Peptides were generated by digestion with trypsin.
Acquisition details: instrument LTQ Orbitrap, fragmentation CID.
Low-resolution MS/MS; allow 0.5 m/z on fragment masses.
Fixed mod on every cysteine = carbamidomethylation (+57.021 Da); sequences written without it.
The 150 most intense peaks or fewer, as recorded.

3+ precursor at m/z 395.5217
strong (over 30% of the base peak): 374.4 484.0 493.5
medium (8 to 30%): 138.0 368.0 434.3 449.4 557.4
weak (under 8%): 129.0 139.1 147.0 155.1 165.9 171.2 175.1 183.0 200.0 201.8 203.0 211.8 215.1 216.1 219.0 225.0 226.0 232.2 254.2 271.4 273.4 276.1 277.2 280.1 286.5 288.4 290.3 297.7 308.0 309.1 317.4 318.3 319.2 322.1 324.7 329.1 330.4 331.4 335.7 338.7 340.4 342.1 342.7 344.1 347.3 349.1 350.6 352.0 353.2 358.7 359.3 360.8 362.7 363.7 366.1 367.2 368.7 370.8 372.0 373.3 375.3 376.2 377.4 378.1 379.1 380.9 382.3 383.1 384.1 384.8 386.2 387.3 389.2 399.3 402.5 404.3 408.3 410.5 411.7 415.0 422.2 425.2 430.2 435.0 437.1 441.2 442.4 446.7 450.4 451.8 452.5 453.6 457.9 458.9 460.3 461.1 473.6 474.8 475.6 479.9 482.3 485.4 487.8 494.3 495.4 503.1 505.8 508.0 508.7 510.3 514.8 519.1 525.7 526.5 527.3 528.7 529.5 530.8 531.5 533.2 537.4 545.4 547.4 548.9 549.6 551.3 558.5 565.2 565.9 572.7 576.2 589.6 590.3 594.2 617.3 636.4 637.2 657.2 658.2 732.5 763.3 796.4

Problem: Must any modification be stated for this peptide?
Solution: Yes, the peptide is modified: oxidation on M2 and oxidation on M9.

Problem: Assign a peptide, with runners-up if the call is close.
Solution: AM(+15.99)VACVDKM(+15.99)K - 99%

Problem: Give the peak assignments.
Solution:
484.0 y8^2
557.4 y9^2
434.3 y7^2
219.0 b2
422.2 y3
382.3 b7^2
389.2 b4

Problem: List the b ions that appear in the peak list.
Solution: b2, b4 and b7.

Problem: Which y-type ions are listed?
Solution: y3, y7, y8 and y9.

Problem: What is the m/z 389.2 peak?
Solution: The annotation at m/z 389.2 is b4, which stands for the first 4 residues (AMVA), charge 1+.

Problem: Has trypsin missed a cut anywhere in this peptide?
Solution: Count: 1. Location: after K8.